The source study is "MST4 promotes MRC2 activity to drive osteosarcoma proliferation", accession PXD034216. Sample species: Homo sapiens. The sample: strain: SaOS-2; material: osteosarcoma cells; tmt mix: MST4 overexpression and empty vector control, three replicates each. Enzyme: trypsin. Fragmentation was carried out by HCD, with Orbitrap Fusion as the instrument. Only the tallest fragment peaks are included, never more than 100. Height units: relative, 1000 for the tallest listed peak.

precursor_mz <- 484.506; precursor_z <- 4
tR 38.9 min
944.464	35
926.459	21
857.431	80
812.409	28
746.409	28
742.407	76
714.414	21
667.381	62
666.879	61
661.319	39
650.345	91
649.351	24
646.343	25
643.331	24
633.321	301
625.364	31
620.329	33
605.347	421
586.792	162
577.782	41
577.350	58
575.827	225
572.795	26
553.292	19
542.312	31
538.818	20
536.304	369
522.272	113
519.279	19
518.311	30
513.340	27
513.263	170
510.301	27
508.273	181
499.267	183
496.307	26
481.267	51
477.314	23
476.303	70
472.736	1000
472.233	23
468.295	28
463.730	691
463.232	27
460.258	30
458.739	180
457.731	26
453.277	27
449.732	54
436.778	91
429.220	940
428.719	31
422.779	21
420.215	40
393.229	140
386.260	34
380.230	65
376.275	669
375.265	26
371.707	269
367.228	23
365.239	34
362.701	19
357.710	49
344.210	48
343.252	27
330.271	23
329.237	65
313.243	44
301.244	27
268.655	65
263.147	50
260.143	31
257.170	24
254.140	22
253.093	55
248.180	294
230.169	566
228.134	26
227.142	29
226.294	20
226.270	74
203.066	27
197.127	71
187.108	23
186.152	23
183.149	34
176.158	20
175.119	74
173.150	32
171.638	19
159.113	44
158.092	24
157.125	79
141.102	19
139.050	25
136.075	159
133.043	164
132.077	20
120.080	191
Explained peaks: y1 (376.275), y2 (536.304), y2++ (268.655), y3 (650.345), b1 (329.237), b2 (476.303), b3 (605.347), b4 (742.407), b4++ (371.707), b5 (857.431), b5++ (429.220), b6 (944.464), b6++ (472.736), b7++ (522.272), b8++ (586.792), b9++ (643.331), y2-NH3 (519.279), y2-NH3++ (260.143), y3-NH3 (633.321), y4-NH3 (746.409), b4-H2O++ (362.701), b5-H2O++ (420.215), b6-H2O (926.459), b6-H2O++ (463.730), b7-H2O++ (513.263), b8-H2O++ (577.782), a1 (301.244), a3 (577.350), a4 (714.414), internal-SV-CO (159.113), internal-SV (187.108), internal-DS (203.066), internal-LN (228.134), internal-HD (253.093), imm F (120.080), imm C(cam) (133.043), intact tag (230.169)
Best candidate: [+229.1629]-VFEHDSVELNC[+57.0215]K[+229.1629]
Assignment confidence: 0.99
Mods: a TMT 6/10/11-plex tag on the N-terminus, carbamidomethylation on C11 and a TMT 6/10/11-plex tag on K12 | Molecular formula: C79[13C]8H137N19[15N]2O26S | Explained intensity: 68% | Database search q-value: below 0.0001 | Protein match: S-formylglutathione hydrolase (ESD, P10768) | Position in protein: 18-29 | Taxon: Homo sapiens | Order not fixed by the main ion series: none